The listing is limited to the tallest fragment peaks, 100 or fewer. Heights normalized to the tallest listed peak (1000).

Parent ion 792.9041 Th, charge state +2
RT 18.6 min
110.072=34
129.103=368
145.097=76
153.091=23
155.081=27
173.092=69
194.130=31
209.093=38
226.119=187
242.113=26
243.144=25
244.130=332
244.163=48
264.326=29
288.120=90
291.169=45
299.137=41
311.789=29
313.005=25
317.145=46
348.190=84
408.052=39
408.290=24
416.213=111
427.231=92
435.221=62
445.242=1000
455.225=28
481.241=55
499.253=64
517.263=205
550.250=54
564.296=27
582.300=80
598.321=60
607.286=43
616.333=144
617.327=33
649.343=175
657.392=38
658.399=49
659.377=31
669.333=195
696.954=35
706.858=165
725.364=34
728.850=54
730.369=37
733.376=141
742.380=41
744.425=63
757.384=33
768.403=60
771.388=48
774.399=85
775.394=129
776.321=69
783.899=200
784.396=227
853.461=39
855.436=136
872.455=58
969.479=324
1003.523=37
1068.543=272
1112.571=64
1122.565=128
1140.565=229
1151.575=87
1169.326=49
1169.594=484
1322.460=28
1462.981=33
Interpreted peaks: 291.169 [y3] | 517.263 [y5] | 616.333 [y6] | 730.369 [y7] | 481.241 [b4] | 855.436 [b7] | 969.479 [b8] | 1068.543 [b9] | 129.103 [y1-H2O] | 499.253 [y5-H2O] | 598.321 [y6-H2O] | 783.899 [precursor-H2O++] | 784.396 [precursor-NH3++] | 242.113 [internal-PSG] | 110.072 [Imm-H]
Best match: ETLHLFNNVEPSGK (confidence 85%) / TELHLFNNVEPSGK (confidence 5%)
Formula: C70H109N19O23 | From protein: SCL-interrupting locus protein homolog (Stil, Q60988) | Species: Mus musculus | Observed mass: 1583.794 Da | Residues the ladder does not order: E1-H4, L5-N7, E10-P11, S12-K14

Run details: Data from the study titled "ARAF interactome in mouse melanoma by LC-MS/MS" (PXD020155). Sample organism: Mus musculus. Sample conditions: strain: NRAS-mutated mouse melanoma cells; material: cultured melanoma cells; medium: HAM F-12 with 10% fetal bovine serum; extract: anti-ARAF immunoprecipitation, on-bead tryptic digest. Proteolysis was carried out with trypsin. Precursors were fragmented using HCD; instrument: Q Exactive HF-X.